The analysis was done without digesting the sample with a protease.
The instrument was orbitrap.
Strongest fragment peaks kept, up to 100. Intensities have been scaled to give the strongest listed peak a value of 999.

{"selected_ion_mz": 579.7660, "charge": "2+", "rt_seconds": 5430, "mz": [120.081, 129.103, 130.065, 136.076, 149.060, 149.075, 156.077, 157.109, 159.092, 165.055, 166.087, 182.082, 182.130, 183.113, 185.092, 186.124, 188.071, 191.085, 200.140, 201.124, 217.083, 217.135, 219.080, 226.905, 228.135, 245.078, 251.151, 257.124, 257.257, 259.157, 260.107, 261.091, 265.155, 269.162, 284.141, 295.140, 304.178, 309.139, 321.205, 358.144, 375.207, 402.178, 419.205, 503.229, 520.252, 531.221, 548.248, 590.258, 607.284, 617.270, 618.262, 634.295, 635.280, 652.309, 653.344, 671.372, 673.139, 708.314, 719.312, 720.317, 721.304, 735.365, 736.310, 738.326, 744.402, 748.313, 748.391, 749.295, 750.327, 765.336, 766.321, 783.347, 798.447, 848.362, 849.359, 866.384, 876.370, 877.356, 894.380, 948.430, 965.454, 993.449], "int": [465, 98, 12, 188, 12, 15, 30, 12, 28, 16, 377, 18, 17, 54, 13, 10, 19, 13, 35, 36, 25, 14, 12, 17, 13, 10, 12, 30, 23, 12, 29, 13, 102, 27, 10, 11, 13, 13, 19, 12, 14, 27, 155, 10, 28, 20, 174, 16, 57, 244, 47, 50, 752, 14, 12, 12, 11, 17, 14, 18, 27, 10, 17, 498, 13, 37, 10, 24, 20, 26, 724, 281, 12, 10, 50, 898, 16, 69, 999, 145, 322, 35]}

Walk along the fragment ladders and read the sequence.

Taking the precursor at m/z 579.7660 with its charge of 2+, we get a neutral mass of 1157.517 Da.

From the N-terminus, the b series, with one proton (1.007) as its origin:
b2 304.178: +303.171 = possibly F + R
b3 419.205: +115.027 = D
b4 548.248: +129.043 = E
b5 635.280: +87.032 = S
b6 766.321: +131.041 = M
b7 894.380: +128.059 = Q
b8 993.449: +99.069 = V
Interval from the last b ion to the full peptide (MH+ less H2O): 147.07 = F

These steps get as far as <gap 303.171>DESMQVF, leaving the gaps open.

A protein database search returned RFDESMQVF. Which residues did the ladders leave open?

303.171 = RF (calculated 303.170)
The peptide's calculated mass is 1157.518 Da.

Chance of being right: 99%
Explained peaks:
* 894.380 = b7
* 866.384 = a7
* 635.280 = b5
* 766.321 = b6
* 738.326 = a6
* 120.081 = imm F
* 166.087 = y1
* 965.454 = a8
* 617.270 = b5-H2O
* 548.248 = b4
* 419.205 = b3
* 265.155 = y2
* 877.356 = b7-NH3
* 607.284 = a5
* 748.313 = b6-H2O
* 993.449 = b8
* 200.140 = int. QV-CO
* 260.107 = int. MQ
* 520.252 = a4
* 402.178 = b3-NH3
* 217.083 = int. ES
* 749.295 = b6-NH3
* 531.221 = b4-NH3
* 876.370 = b7-H2O
* 375.207 = y3-H2O
* 309.139 = b5-H2O^2+
* 191.085 = int. SM-CO
* 228.135 = int. QV
* 304.178 = b2
* 219.080 = int. SM
* 245.078 = int. DE